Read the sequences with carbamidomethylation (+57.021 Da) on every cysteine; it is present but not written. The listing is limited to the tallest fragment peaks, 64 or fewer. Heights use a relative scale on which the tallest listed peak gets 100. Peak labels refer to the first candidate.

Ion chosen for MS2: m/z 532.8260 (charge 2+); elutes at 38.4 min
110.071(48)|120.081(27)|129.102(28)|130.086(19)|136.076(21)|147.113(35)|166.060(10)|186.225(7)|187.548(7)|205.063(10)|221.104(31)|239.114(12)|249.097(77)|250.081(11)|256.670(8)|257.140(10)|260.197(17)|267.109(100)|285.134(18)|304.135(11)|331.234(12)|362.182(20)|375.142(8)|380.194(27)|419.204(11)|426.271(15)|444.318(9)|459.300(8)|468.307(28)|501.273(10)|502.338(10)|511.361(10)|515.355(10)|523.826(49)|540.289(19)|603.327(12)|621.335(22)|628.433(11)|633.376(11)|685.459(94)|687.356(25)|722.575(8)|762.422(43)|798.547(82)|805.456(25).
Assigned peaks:
147.113 → y(1) +K
260.197 → y(2) +L
331.234 → y(3) +A
444.318 → y(4) +L
515.355 → y(5) +A
628.433 → y(6) +L
685.459 → y(7) +G
798.547 → y(8) +L
468.307 → y(9)++ +H
267.109 → b(2) +EH
380.194 → b(3) +L
621.335 → b(6) +GLA
805.456 → b(8) +LA
129.102 → y(1)-H2O
130.086 → y(1)-NH3
249.097 → b(2)-H2O
362.182 → b(3)-H2O
419.204 → b(4)-H2O
603.327 → b(6)-H2O
239.114 → a(2)
523.826 → p-H2O++
110.071 → imm H
Leading candidate: EHLGLALALK
Certainty: very high, 99%
PTMs: none; Calculated monoisotopic mass: 1063.6390 Da; Explained intensity: 69%; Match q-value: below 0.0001; Species: Homo sapiens; Observed mass: 1063.637 Da

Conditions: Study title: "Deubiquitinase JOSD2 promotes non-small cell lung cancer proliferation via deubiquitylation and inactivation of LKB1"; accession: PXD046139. The sample was obtained from Homo sapiens. Cleaved with trypsin. Spectra were acquired by HCD fragmentation; the instrument was Q Exactive Plus.